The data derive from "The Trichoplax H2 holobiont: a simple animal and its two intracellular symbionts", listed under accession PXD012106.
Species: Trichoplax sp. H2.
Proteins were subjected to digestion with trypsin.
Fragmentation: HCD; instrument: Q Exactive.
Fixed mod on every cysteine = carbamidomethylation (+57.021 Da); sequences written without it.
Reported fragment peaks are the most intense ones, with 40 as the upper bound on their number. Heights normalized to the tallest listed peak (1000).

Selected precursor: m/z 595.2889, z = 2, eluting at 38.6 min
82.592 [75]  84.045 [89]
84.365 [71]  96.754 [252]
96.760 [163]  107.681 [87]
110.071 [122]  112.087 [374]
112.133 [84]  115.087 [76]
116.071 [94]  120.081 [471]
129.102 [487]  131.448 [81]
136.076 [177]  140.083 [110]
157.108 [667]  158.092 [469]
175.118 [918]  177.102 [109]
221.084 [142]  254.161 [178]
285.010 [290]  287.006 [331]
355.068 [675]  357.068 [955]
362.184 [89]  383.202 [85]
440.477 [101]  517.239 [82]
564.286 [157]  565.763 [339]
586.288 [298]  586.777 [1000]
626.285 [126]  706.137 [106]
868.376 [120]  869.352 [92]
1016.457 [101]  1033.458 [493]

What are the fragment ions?
y1 at 175.118, y5 at 564.286, y9 at 1033.458, y9^2 at 517.239, b2 at 254.161, b3 at 383.202, b5 at 626.285, b8 at 868.376, y1-H2O at 157.108, y1-NH3 at 158.092, y3-NH3 at 362.184, y9-NH3 at 1016.457, precursor-H2O^2 at 586.288, precursor-NH3^2 at 586.777, imm. E-H2O at 84.045, imm. R-NH3 at 112.087, imm. F at 120.081

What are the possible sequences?
1) RPENEGQGFR, secure

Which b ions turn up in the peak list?
b2, b3, b5 and b8.

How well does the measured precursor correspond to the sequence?
Referenced to the computed m/z of 595.2891, the error is -0.3 ppm.

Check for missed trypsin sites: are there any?
Zero.